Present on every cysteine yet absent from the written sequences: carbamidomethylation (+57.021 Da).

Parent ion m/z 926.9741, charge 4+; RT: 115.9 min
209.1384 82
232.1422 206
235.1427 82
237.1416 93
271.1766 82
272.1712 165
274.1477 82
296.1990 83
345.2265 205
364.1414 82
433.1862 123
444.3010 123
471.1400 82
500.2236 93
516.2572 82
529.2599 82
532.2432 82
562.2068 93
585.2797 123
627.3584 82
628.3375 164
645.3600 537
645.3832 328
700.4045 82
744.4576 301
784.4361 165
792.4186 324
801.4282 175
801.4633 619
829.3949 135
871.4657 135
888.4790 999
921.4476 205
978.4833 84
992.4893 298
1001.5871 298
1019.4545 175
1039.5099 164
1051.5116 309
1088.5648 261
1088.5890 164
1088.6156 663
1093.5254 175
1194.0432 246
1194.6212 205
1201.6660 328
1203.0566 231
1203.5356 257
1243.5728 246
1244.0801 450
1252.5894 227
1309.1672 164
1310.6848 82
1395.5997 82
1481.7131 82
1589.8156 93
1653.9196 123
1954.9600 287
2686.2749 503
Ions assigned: 209.1384 = a(2), 232.1422 = y(2), 345.2265 = y(3), 444.3010 = y(4), 627.3584 = y(6)-18, 628.3375 = y(6)-17, 645.3600 = y(6), 784.4361 = y(8)-17, 792.4186 = b(8), 801.4633 = y(8), 871.4657 = y(9)-17, 888.4790 = y(9), 921.4476 = b(9), 992.4893 = b(10), 1001.5871 = y(10), 1051.5116 = b(20)^2, 1088.6156 = y(11), 1093.5254 = b(21)-17^2, 1194.0432 = b(23)-18^2, 1201.6660 = y(12), 1203.0566 = b(23)^2, 1243.5728 = b(24)-18^2, 1244.0801 = b(24)-17^2, 1252.5894 = b(24)^2, 1309.1672 = b(25)^2, 1954.9600 = b(19), 2686.2749 = b(26)-18
Candidate peptides: {"HVGDLGNVEANQNGLAHVEFTDSVISLSGVNSVIGR": 0.90}
Molecular formula: C158H254N48O55 | Explained intensity: 66% | Bonds covered: 15 of 35 | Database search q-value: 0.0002

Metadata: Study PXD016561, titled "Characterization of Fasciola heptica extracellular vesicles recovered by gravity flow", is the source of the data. Sampled organism(s): Fasciola hepatica. Sample details: material: extracellular vesicles from excretory-secretory products; time: adult stage, 5 h culture; extract: gravity flow dialysis isolation. The digesting enzyme was trypsin.